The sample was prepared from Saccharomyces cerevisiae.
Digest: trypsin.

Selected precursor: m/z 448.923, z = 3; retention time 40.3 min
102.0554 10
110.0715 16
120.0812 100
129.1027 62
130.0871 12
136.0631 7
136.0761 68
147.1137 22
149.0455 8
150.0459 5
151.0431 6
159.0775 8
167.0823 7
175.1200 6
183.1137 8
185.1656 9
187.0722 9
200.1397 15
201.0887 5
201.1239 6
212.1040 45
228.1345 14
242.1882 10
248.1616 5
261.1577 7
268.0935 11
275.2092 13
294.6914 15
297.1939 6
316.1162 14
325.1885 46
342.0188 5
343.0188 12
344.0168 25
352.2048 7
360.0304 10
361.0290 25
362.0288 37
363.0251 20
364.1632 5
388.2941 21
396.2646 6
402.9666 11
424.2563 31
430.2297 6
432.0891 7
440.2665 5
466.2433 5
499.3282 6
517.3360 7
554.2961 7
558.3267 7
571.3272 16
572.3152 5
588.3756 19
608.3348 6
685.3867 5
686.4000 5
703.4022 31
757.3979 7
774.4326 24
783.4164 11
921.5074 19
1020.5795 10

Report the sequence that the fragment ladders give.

At charge 3+, a precursor m/z of 448.923 gives a neutral mass of 1343.747 Da.

y fragments, read from the C-terminus, starting with one water and one proton (19.018):
y1 147.1137: +128.0959 = K
y2 275.2092: +128.0955 = K
y3 388.2941: +113.0849 = L/I
y4 517.3360: +129.0419 = E
y5 588.3756: +71.0396 = A
y6 703.4022: +115.0266 = D
y7 774.4326: +71.0304 = A
y8 921.5074: +147.0748 = F
y9 1020.5795: +99.0721 = V
Beyond the last y ion, up to the whole peptide (MH+): 324.17 = a gap that this step does not resolve

b ladder (N-terminus first), start = proton (1.007):
b2 212.1040: +211.0967 = a gap that fits N + P (order open)
b3 325.1885: +113.0845 = L/I
b4 424.2563: +99.0678 = V
b5 571.3272: +147.0709 = F
b? 757.3979: +186.0707 = a gap that fits W, or A + D, or E + G (order open)

Together the steps give {211.0967}LVFADAELKK, with each open stretch written as its mass. L = Leu or Ile.

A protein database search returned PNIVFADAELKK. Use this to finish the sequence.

The gap of 211.0967 is PN, calculated 211.096.
Peptide mass: 1343.745 Da (calculated).

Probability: 99%
Fragment annotation:
Imm-E 102.0554
Imm-F 120.0812
y1-H2O 129.1027
y1-NH3 130.0871
y1 147.1137
internal AD-CO 159.0775
internal AD 187.0722
internal NI-CO 200.1397
internal AE 201.0887
b2 212.1040
internal NI 228.1345
internal LK 242.1882
y2 275.2092
y5++ 294.6914
a3 297.1939
internal DAE 316.1162
b3 325.1885
y6++ 352.2048
y3 388.2941
a4 396.2646
b4 424.2563
y4-H2O 499.3282
y4 517.3360
b5-NH3 554.2961
y10-H2O++ 558.3267
b5 571.3272
y5 588.3756
y6-H2O 685.3867
y6 703.4022
b7 757.3979
y7 774.4326
y8 921.5074
y9 1020.5795